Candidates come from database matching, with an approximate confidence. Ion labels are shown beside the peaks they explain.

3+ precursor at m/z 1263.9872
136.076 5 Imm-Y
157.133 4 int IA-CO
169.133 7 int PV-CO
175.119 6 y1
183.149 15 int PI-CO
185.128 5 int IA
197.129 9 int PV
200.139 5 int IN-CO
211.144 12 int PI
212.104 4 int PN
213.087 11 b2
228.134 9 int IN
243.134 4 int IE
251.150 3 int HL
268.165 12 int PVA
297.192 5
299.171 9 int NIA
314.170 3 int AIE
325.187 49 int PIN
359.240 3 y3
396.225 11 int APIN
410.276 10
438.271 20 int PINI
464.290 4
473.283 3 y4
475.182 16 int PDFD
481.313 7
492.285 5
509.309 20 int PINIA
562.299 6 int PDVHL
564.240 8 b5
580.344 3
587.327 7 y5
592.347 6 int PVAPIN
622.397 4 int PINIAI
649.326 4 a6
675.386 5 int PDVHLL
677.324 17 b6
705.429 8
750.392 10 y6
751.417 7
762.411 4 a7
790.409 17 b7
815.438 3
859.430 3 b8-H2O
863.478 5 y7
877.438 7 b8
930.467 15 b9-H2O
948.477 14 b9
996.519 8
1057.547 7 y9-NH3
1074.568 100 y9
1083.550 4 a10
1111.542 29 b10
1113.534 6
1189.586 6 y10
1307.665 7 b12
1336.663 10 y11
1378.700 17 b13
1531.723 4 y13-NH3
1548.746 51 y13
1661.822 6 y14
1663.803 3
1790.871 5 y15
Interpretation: DPDVHLLSAYPVAPINIAIELPDFDPNLYNNALR (confidence 99%)
Mass error: -0.4 ppm
Bond coverage: 21 of 33
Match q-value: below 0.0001
Protein match: Universal stress protein E (uspE, B4ETT2)
Residues: 190-223
Species: Proteus mirabilis
Residues the ladder does not order: D1-P2, D3-H5, P11-V12, P14-I19, P22-D23, P26-N27, A32-L33

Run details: Organisms in this study: Candida albicans and Proteus mirabilis HI4320. Sample conditions: strain: HI4320; medium: KBM cell culture medium; treatment: none (unconditioned medium); time: 5 h. The protease used was trypsin. Measurements were performed with Q Exactive HF as the instrument.